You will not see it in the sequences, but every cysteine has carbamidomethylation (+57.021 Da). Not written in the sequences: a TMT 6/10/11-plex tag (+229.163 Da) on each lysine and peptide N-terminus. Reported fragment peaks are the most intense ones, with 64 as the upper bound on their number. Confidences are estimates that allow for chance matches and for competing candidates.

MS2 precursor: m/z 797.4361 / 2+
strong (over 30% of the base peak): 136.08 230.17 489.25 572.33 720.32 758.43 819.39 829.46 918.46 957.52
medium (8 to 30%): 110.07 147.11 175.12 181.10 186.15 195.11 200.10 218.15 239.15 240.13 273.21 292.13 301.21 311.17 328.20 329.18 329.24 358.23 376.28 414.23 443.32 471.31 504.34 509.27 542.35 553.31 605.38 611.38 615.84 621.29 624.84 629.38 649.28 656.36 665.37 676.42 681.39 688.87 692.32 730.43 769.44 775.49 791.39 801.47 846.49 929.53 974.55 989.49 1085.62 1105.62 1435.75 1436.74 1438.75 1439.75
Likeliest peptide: SGDCAVVATQK
How sure: secure
Precursor error: -1.3 ppm
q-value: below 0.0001
Organism: Drosophila melanogaster
Precursor neutral mass: 1592.858 Da
Stretches of unproven order: S1-D3
Peak assignments:
m/z 376.28: y1
m/z 504.34: y2
m/z 605.38: y3
m/z 676.42: y4
m/z 775.49: y5
m/z 1105.62: y8
m/z 489.25: b3
m/z 649.28: b4
m/z 720.32: b5
m/z 819.39: b6
m/z 918.46: b7
m/z 989.49: b8
m/z 621.29: a4
m/z 692.32: a5
m/z 791.39: a6
m/z 230.17: cleaved tag

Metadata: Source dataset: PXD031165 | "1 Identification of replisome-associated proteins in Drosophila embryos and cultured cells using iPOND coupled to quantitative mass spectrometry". Species sampled: Drosophila melanogaster. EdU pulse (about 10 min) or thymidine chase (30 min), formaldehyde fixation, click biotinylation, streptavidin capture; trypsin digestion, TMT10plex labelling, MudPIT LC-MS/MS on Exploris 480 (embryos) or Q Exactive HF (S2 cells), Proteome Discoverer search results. The sample: extract: iPOND streptavidin pull-down of EdU-labelled nascent chromatin; multiplexed conditions: EdU pulse and thymidine chase replicates. Digested with trypsin. Note that fragmentation was by HCD.